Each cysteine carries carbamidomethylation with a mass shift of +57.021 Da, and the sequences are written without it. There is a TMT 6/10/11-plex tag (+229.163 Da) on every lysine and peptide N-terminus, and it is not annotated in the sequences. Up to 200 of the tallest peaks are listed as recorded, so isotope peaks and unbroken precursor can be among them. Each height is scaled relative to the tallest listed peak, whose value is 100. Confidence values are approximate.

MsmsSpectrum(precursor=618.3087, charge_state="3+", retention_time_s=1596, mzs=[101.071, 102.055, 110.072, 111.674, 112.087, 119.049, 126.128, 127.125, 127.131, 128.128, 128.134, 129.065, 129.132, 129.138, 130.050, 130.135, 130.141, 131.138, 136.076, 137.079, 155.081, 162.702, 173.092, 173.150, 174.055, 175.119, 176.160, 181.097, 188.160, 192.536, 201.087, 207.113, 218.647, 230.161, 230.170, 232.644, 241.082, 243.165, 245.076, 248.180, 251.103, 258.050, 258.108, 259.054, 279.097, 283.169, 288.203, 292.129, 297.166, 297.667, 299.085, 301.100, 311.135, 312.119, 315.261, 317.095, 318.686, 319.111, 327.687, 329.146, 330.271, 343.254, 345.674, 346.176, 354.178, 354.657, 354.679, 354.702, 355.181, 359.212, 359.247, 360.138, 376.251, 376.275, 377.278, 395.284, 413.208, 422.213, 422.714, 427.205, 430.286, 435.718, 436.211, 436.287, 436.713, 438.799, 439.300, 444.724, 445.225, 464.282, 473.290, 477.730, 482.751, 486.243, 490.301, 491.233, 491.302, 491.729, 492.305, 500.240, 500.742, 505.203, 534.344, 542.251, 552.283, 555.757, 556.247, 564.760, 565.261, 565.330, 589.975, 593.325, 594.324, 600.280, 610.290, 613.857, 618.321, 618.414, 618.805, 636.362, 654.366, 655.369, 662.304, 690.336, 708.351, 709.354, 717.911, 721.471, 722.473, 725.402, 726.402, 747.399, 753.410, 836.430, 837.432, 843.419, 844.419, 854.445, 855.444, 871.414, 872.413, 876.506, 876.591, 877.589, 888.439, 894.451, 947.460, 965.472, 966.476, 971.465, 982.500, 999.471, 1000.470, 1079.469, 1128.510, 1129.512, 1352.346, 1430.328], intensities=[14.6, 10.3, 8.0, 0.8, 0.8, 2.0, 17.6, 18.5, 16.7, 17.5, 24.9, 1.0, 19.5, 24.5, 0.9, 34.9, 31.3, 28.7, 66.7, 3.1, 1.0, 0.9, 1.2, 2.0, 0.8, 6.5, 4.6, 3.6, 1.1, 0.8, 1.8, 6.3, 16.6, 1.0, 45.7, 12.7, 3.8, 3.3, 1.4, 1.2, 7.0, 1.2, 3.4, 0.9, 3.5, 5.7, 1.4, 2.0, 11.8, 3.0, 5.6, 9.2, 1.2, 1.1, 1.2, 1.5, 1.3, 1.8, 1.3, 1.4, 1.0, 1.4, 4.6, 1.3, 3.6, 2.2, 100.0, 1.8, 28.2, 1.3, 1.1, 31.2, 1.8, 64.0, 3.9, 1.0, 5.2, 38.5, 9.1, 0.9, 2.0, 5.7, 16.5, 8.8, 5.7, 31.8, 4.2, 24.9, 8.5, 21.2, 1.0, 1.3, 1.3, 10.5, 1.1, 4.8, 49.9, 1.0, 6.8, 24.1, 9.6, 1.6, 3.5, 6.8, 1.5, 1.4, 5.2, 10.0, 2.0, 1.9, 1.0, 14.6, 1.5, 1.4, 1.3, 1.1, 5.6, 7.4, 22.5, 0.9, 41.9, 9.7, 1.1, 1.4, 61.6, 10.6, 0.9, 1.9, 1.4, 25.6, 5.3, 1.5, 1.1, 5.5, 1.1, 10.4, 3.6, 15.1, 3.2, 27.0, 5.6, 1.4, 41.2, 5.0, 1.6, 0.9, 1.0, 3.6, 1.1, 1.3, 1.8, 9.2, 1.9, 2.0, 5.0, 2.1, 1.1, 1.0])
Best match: PHEDYQEAYDK - almost certain, 99%
Calculated mass: 1851.9045 Da; Precursor error: -0.1 ppm; Matched intensity: 73%; Cleavages seen: 9 of 10; Residues the ladder does not order: P1-H2
Ions assigned: 101.071 (Q immonium) | 102.055 (E immonium) | 110.072 (H immonium) | 126.128 (reporter) | 127.125 (reporter) | 127.131 (reporter) | 128.128 (reporter) | 128.134 (reporter) | 129.132 (reporter) | 129.138 (reporter) | 130.135 (reporter) | 130.141 (reporter) | 131.138 (reporter) | 136.076 (Y immonium) | 137.079 (Y immonium M+1) | 173.092 (int(EA-CO)) | 201.087 (int(EA)) | 230.170 (whole tag) | 232.644 (b2(2+)) | 245.076 (int(ED)) | 251.103 (int(DY-CO)) | 258.108 (int(QE)) | 279.097 (int(DY)) | 292.129 (int(YQ)) | 297.166 (b3(2+)) | 297.667 (b3(2+) M+1) | 311.135 (int(QEA-H2O)) | 327.687 (y3(2+)) | 329.146 (int(QEA)) | 345.674 (b4-H2O(2+)) | 346.176 (b4-H2O(2+) M+1) | 354.679 (b4(2+)) | 355.181 (b4(2+) M+1) | 359.247 (y1-NH3) | 376.275 (y1) | 377.278 (y1 M+1) | 427.205 (b5-H2O(2+)) | 436.211 (b5(2+)) | 436.287 (a2) | 436.713 (b5(2+) M+1) | 464.282 (b2) | 473.290 (y2-H2O) | 482.751 (y6-H2O(2+)) | 491.233 (b6-H2O(2+)) | 491.302 (y2) | 491.729 (b6-NH3(2+)) | 492.305 (y2 M+1) | 500.240 (b6(2+)) | 500.742 (b6(2+) M+1) | 555.757 (b7-H2O(2+)) | 556.247 (b7-NH3(2+)) | 564.760 (b7(2+)) | 565.261 (b7(2+) M+1) | 565.330 (a3) | 593.325 (b3) | 594.324 (b3 M+1) | 600.280 (b8(2+)) | 654.366 (y3) | 655.369 (y3 M+1) | 690.336 (b4-H2O) | 708.351 (b4) | 709.354 (b4 M+1) | 725.402 (y4) | 726.402 (y4 M+1) | 836.430 (y5-H2O) | 837.432 (y5-H2O M+1) | 843.419 (a5) | 844.419 (a5 M+1) | 854.445 (y5) | 855.444 (y5 M+1) | 871.414 (b5) | 872.413 (b5 M+1) | 965.472 (y6-NH3) | 966.476 (y6-NH3 M+1) | 982.500 (y6) | 999.471 (b6) | 1000.470 (b6 M+1) | 1128.510 (b7) | 1129.512 (b7 M+1)

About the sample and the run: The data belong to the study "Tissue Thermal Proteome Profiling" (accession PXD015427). The sample derives from Rattus norvegicus. Digestion protease: trypsin. Mass spectrometer Q Exactive, fragmentation HCD.